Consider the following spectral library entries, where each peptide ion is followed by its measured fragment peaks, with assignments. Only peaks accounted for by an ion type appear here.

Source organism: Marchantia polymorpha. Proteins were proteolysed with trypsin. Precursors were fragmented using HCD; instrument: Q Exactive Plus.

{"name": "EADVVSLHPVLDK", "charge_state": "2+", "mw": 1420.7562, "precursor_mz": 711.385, "mz": [102.055, 110.071, 129.102, 130.086, 147.112, 173.092, 183.076, 187.107, 197.128, 201.086, 215.102, 262.139, 286.139, 298.103, 316.113, 338.181, 375.223, 387.187, 397.171, 415.181, 425.237, 437.249, 454.763, 474.291, 486.254, 496.241, 504.296, 514.248, 553.827, 571.344, 583.272, 611.346, 646.862, 690.391, 702.379, 708.402, 821.491, 833.414, 851.419, 890.503, 908.517, 1007.586, 1106.648, 1221.685], "intensity": [12, 12, 14, 11, 20, 22, 17, 17, 6, 12, 9, 23, 7, 53, 66, 7, 18, 29, 26, 39, 5, 6, 8, 6, 5, 6, 13, 7, 10, 97, 8, 14, 6, 17, 27, 39, 19, 8, 11, 5, 100, 85, 14, 19], "annotation": ["a1+", "immonium H", "y1-H2O+", "y1-NH3+", "y1+", "a2+", "b2-H2O+", "int(VS)", "int(PV)", "b2+", "int(DV)", "y2+", "int(ADV)", "b3-H2O+", "b3+", "int(SLH)", "y3+", "a4+", "b4-H2O+", "b4+", "int(PVLD)", "int(VSLH)", "y8++", "y4+", "a5+", "b5-H2O+", "y9++", "b5+", "y10++", "y5+", "b6-H2O+", "y11++", "y12++", "y6-H2O+", "parent-H2O++", "y6+", "y7+", "b8-H2O+", "b8+", "y8-H2O+", "y8+", "y9+", "y10+", "y11+"]}
Reliability: 99%